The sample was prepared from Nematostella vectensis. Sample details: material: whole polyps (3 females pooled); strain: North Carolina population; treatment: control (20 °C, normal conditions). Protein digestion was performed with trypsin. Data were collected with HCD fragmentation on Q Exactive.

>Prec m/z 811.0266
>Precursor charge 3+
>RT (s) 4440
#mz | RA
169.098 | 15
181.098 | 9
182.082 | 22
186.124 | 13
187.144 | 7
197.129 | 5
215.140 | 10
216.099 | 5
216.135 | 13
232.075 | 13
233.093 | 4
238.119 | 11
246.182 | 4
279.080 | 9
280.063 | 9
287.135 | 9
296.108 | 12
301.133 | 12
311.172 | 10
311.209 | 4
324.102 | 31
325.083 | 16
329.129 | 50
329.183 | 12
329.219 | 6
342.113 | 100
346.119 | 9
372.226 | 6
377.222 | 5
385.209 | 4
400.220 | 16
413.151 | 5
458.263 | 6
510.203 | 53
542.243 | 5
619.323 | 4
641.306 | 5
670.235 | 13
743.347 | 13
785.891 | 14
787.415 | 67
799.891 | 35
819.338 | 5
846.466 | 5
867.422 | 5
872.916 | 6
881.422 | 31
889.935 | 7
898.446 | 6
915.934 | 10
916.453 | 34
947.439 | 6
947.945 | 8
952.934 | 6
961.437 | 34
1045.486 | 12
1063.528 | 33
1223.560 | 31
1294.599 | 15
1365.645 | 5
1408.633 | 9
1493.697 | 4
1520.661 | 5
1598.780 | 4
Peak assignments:
ion	m/z
y1 +Y	182.08
y2 +C[+57.0215]	342.11
y3 +A	413.15
y4 +P	510.20
y5 +C[+57.0215]	670.24
b2 +SK	216.14
b3 +L	329.22
b4 +E	458.26
b8	846.47
b14^2+	743.35
b15 +I	1598.78
b15^2+	799.89
b16^2+ +Y	881.42
b17^2+ +C[+57.0215]	961.44
b19^2+ +PA	1045.49
y2-H2O	324.10
b3-H2O	311.21
b16-NH3^2+	872.92
int. C[+57.0215]PA	329.13
Leading candidate: SKLESTTVNDHESGIYC[+57.0215]PAC[+57.0215]Y - very strong
Elemental formula: C102H155N27O38S2
Precursor mass error: +4.6 ppm
Cleavages seen: 11 of 20
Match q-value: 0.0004
Source protein: Cysteine and glycine-rich protein (muscle Lim 1.2, I2G9D7)
Protein's organism: Nematostella vectensis
Termini: one end was not made by the enzyme